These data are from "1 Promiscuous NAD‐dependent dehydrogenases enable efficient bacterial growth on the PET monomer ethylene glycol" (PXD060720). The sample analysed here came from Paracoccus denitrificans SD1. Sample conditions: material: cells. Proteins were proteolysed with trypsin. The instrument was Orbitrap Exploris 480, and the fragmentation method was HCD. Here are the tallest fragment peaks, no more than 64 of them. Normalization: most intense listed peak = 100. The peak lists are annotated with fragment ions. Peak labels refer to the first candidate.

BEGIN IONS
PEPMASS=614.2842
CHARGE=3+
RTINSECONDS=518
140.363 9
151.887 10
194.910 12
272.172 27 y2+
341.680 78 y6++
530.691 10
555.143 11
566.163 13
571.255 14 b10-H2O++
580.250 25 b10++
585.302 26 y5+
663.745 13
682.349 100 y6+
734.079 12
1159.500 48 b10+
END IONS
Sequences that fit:
1. NDTDRNEGKEPPSEPR (prob. 0.60)
Measured neutral mass: 1839.831 Da